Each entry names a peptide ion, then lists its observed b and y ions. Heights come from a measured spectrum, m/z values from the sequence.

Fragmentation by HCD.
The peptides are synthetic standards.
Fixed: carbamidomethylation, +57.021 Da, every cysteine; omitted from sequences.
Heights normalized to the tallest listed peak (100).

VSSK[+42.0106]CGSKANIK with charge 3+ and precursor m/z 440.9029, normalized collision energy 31
611.3165(100) [y(11)^2] 877.4560(57) [y(8)] 567.8004(51) [y(10)^2]
524.2844(43) [y(9)^2] 717.4254(38) [y(7)] 147.1128(26) [y(1)]
439.2317(13) [y(8)^2] 445.2769(13) [y(4)] 187.1077(12) [b(2)]
260.1969(9) [y(2)] 374.2398(8) [y(3)] 660.4039(6) [y(6)]
1047.5615(6) [y(9)] 573.3719(5) [y(5)] 359.2163(1) [y(7)^2]

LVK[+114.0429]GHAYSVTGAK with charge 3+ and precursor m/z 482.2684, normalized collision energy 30
616.8228(100) [y(11)^2] 666.3569(56) [y(12)^2] 562.3195(20) [y(6)]
725.3828(18) [y(7)] 796.4199(16) [y(8)] 147.1128(14) [y(1)]
495.7538(13) [y(10)^2] 376.2191(11) [y(4)] 990.5003(11) [y(10)]
213.1598(10) [b(2)] 275.1714(8) [y(3)] 467.2431(8) [y(9)^2]
325.1927(6) [b(5)^2] 933.4789(6) [y(9)] 475.2875(4) [y(5)]
218.1499(3) [y(2)] 360.7112(2) [b(6)^2] 455.2976(2) [b(3)]
614.3276(2) [b(11)^2] 649.3780(2) [b(5)]

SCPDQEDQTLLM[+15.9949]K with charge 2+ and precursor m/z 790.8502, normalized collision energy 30
667.3188(100) [y(11)^2] 1333.6304(48) [y(11)] 248.0699(42) [b(2)]
294.1482(26) [y(2)] 407.2323(22) [y(3)] 993.4921(17) [y(8)]
864.4495(16) [y(7)] 621.3640(11) [y(5)] 749.4226(10) [y(6)]
1236.5776(10) [y(10)] 147.1128(8) [y(1)] 520.3163(7) [y(4)]
747.3342(6) [y(12)^2] 1121.5507(6) [y(9)]

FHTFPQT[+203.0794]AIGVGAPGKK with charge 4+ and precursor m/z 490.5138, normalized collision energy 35
429.2820(100) [y(4)] 713.4304(100) [y(8)] 557.3406(55) [y(6)]
826.5145(38) [y(9)] 285.1346(27) [b(2)] 533.2507(20) [b(4)]
656.4090(18) [y(7)] 758.3621(15) [b(6)] 147.1128(14) [y(1)]
386.1823(13) [b(3)] 500.3191(10) [y(5)] 897.5516(8) [y(10)]
275.2078(7) [y(2)] 379.6847(7) [b(6)^2] 630.3035(7) [b(5)]
215.1446(6) [y(4)^2] 413.7609(3) [y(9)^2] 315.6554(2) [b(5)^2]
328.7081(2) [y(7)^2] 332.2292(2) [y(3)]

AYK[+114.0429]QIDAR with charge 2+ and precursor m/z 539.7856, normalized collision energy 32
602.3256(100) [y(5)] 844.4636(70) [y(6)] 422.7354(42) [y(6)^2]
246.1561(40) [y(2)] 474.2671(38) [y(4)] 477.2456(38) [b(3)]
361.1830(23) [y(3)] 175.1190(22) [y(1)] 504.2671(22) [y(7)^2]
235.1077(11) [b(2)]

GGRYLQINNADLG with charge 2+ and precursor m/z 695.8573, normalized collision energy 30
1202.5913(100) [b(11)] 675.3573(76) [b(6)] 788.4413(71) [b(7)]
902.4843(42) [b(8)] 189.1234(40) [y(2)] 544.2858(38) [b(10)^2]
547.2987(37) [b(5)] 508.7672(24) [b(9)^2] 1087.5643(23) [b(10)]
1016.5272(21) [b(9)] 601.7993(14) [b(11)^2] 271.1513(11) [b(3)]
434.2146(9) [b(4)] 451.7458(8) [b(8)^2] 304.1503(5) [y(3)]
338.1823(5) [b(6)^2] 394.7243(5) [b(7)^2] 658.3413(5) [b(12)^2]
603.2733(4) [y(6)] 375.1874(2) [y(4)] 489.2303(2) [y(5)]

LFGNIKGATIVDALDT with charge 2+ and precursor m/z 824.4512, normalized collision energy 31
615.3481(100) [b(12)^2] 1015.5935(37) [b(10)] 902.5094(34) [b(9)]
261.1598(30) [b(2)] 235.0925(25) [y(2)] 1300.7260(25) [b(13)]
545.3082(21) [b(5)] 432.2242(19) [b(4)] 1229.6888(18) [b(12)]
1114.6619(17) [b(11)] 508.3004(15) [b(10)^2] 650.8666(13) [b(13)^2]
801.4617(13) [b(8)] 557.8346(9) [b(11)^2] 348.1765(8) [y(3)]
120.0655(7) [y(1)] 451.7584(7) [b(9)^2] 673.4032(7) [b(6)]
318.1812(6) [b(3)] 1413.8101(4) [b(14)] 730.4246(3) [b(7)]
419.2137(2) [y(4)] 534.2406(2) [y(5)] 633.3090(2) [y(6)]
1103.5942(2) [y(11)] 1387.7427(2) [y(14)]

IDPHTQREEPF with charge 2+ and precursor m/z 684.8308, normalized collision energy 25
570.7753(100) [y(9)^2] 263.1390(12) [y(2)] 906.4316(7) [y(7)]
1106.5225(6) [b(9)] 522.2489(4) [y(8)^2] 553.7649(4) [b(9)^2]
628.2888(4) [y(10)^2] 805.3839(2) [y(6)] 1140.5432(2) [y(9)]
229.1183(1) [b(2)] 463.2299(1) [b(4)] 602.2913(1) [b(10)^2]
677.3253(1) [y(5)] 1043.4905(1) [y(8)]

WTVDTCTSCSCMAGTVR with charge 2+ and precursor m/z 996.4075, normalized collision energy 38
1128.4595(100) [y(10)] 1229.5071(72) [y(11)] 175.1190(64) [y(1)]
1041.4275(53) [y(9)] 432.2565(52) [y(4)] 881.3968(49) [y(8)]
1389.5378(39) [y(12)] 288.1343(38) [b(2)] 503.2936(38) [y(5)]
794.3647(27) [y(7)] 1605.6124(25) [y(14)] 634.3341(23) [y(6)]
1490.5854(21) [y(13)] 274.1874(15) [y(2)] 502.2296(5) [b(4)]
375.2350(4) [y(3)]

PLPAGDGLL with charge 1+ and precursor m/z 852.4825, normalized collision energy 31
642.3457(100) [y(7)] 211.1441(14) [b(2)] 721.3879(8) [b(8)]
755.4298(7) [y(8)] 308.1969(6) [b(3)] 551.2824(6) [b(6)]
379.2340(5) [b(4)] 608.3038(5) [b(7)] 545.2930(4) [y(6)]
474.2558(3) [y(5)] 436.2554(2) [b(5)]